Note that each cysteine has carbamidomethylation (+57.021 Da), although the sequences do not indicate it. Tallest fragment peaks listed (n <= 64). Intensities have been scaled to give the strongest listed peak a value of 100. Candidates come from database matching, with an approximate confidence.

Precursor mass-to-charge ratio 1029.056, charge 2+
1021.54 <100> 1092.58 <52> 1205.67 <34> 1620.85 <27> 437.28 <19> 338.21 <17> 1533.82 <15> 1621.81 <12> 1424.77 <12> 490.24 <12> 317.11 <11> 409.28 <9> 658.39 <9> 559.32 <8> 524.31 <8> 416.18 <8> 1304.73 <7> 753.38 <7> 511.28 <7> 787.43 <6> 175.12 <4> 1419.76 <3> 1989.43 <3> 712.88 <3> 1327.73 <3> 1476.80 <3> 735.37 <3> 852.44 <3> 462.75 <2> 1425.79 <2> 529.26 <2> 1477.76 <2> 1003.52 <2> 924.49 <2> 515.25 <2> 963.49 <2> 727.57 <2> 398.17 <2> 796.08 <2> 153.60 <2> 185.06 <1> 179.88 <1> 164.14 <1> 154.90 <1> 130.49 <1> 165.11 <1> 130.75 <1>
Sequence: [-17.0265]-QLLVSGGDVLAPHEVAALER
Estimated confidence: 99%
Chemical formula: C91H149N25O29
Intensity explained: 80%
Protein's organism: Trichoplusia ni
Neutral mass: 2056.097 Da
Order not shown by the fragments: Q1-L3, A16-E19
Identified fragments:
175.12  y1
317.11  int SGGD
338.21  b3
409.28  a4
437.28  b4
524.31  b5
559.32  y5
658.39  y6
735.37  b8-18
753.38  b8
787.43  y7
852.44  b9
924.49  y8
1003.52  y9-18
1021.54  y9
1092.58  y10
1205.67  y11
1304.73  y12
1419.76  y13
1476.80  y14
1533.82  y15
1620.85  y16

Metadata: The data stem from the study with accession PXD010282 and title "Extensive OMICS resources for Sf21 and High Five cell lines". The study's record names Spodoptera frugiperda and Trichoplusia ni. The sample: strain: High Five; material: cells; extract: tryptic peptides, high pH reversed-phase prefractionated; method: MaxQuant Andromeda peak list, HCD FTMS. Digestion enzyme: trypsin. Note that fragments of known charge are reported as if singly charged.